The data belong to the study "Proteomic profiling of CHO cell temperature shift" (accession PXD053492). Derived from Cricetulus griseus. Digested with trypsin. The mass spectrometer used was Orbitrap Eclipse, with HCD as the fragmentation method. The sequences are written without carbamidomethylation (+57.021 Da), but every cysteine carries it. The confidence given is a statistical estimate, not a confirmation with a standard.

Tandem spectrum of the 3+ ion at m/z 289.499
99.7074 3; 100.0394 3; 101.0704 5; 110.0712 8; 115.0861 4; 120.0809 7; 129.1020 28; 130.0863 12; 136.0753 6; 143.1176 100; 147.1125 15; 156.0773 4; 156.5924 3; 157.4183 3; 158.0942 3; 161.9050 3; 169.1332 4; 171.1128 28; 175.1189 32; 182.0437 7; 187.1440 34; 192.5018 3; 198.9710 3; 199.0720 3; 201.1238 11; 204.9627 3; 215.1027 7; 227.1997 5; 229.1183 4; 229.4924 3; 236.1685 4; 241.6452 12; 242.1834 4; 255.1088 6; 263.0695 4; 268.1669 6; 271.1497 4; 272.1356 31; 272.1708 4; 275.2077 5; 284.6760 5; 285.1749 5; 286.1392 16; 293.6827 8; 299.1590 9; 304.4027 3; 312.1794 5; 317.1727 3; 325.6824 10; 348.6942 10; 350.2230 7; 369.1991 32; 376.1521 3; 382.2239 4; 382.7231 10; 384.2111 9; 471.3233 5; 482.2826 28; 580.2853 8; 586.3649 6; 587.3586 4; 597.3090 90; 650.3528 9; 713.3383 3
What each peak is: 110.0712 is imm. H; 143.1176 is a2; 156.5924 is y2++; 158.0942 is y1-NH3; 171.1128 is b2; 175.1189 is y1; 201.1238 is int. DL-CO; 215.1027 is int. VD; 229.1183 is int. DL; 241.6452 is y4++; 242.1834 is a3; 286.1392 is int. AVD; 299.1590 is y5++; 312.1794 is y2; 348.6942 is y6++; 369.1991 is y3; 384.2111 is y7++; 482.2826 is y4; 580.2853 is y5-NH3; 597.3090 is y5
ID: VAVDLGHR - secure
Bonds covered: 7 of 7
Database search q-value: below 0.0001
Neutral mass: 865.475 Da